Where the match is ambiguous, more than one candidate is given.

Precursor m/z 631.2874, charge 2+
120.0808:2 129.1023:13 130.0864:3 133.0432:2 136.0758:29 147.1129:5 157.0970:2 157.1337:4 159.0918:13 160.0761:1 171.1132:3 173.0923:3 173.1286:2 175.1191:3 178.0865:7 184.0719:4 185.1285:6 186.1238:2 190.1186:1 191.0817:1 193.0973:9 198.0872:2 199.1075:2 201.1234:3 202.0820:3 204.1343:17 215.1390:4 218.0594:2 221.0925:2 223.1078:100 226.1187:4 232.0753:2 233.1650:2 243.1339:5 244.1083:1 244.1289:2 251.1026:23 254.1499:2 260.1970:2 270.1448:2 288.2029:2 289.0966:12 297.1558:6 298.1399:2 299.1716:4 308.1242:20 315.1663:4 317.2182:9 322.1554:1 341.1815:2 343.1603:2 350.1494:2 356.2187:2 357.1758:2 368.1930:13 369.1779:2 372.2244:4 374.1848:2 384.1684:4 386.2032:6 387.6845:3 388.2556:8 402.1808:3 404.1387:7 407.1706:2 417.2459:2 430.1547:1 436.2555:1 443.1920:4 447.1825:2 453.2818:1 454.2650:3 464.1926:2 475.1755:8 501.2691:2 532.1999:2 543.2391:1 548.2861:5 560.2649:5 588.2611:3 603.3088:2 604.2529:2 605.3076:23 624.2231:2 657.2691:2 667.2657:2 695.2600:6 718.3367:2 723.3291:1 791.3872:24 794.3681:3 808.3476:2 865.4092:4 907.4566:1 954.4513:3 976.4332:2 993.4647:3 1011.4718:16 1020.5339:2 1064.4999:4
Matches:
1) SYGYWGC(cam)AIGK | 0.99
Molecular formula: C58H80N14O16S; Calculated monoisotopic mass: 1260.5597 Da; Protein's organism: Homo sapiens; Precursor neutral mass: 1260.560 Da
Matched peaks: 129.1023 (y1-H2O), 130.0864 (y1-NH3), 133.0432 (Imm-C(cam)), 136.0758 (Imm-Y), 147.1129 (y1), 157.1337 (internal AI-CO), 159.0918 (Imm-W), 171.1132 (internal IG), 185.1285 (internal AI), 186.1238 (y2-H2O), 193.0973 (internal YG-CO), 204.1343 (y2), 218.0594 (internal GC(cam)), 221.0925 (internal YG), 223.1078 (a2), 232.0753 (internal C(cam)A), 244.1083 (internal WG), 251.1026 (b2), 289.0966 (internal GC(cam)A), 308.1242 (b3), 317.2182 (y3), 322.1554 (internal YW-CO), 350.1494 (internal YW), 387.6845 (y7-NH3(2+)), 388.2556 (y4), 402.1808 (internal GC(cam)AI), 404.1387 (internal WGC(cam)), 407.1706 (internal GYW), 464.1926 (internal GYWG), 475.1755 (internal WGC(cam)A), 548.2861 (y5), 605.3076 (y6), 657.2691 (b5), 791.3872 (y7), 954.4513 (y8), 1011.4718 (y9)

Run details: The origin of the sample is Homo sapiens. A draft map of the human proteome built by deep proteomic profiling of 30 histologically normal human samples: 17 adult tissues, 7 fetal tissues and 6 purified primary blood cell types. Each sample was fractionated at protein level (SDS-PAGE gel) or peptide level (basic reversed-phase), and each fraction was analysed by high-resolution LC-MS/MS on two Orbitrap instruments. Sample conditions: clinical group: histologically normal; time: adult; material: monocytes; extract: basic reversed-phase peptide fractionation; method: basic reversed-phase fractionation, LTQ Orbitrap Elite; fraction: 15. The data were collected using HCD fragmentation.